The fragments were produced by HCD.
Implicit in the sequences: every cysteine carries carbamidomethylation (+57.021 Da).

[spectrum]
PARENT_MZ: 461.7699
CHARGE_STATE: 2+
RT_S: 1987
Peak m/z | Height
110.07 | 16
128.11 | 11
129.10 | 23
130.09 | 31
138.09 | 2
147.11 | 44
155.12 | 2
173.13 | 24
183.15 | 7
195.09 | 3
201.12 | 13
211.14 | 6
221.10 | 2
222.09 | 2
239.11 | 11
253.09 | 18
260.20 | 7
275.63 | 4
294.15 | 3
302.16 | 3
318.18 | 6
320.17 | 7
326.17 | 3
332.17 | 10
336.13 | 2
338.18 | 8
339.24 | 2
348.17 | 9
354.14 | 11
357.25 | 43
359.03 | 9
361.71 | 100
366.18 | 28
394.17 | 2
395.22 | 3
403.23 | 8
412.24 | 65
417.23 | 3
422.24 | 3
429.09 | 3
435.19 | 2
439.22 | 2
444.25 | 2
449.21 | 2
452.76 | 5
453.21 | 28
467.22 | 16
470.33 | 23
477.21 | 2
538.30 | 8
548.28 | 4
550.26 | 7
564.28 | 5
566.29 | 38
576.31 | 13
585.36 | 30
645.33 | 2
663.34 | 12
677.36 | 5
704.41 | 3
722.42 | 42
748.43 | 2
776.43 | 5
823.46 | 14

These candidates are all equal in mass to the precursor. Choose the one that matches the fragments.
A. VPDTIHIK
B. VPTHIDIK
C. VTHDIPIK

Answer: C
The counts of b and y ions that match are 7 for A, 7 for B and 16 for C.

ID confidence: confident
Matched peaks:
mz,ion
110.07,imm. H
129.10,y1-H2O
130.09,y1-NH3
147.11,y1
173.13,a2
183.15,int IP-CO
201.12,b2
211.14,int IP
221.10,int TH-H2O
239.11,int TH
253.09,int HD
260.20,y2
320.17,b3-H2O
326.17,int DIP
332.17,b6++
336.13,int THD-H2O
338.18,b3
339.24,y3-H2O
354.14,int THD
357.25,y3
361.71,y6++
366.18,int HDI
403.23,y7-H2O++
412.24,y7++
452.76,precursor-H2O++
453.21,b4
467.22,int THDI
470.33,y4
538.30,a5
548.28,b5-H2O
566.29,b5
585.36,y5
645.33,b6-H2O
663.34,b6
704.41,y6-H2O
722.42,y6
748.43,a7
776.43,b7
823.46,y7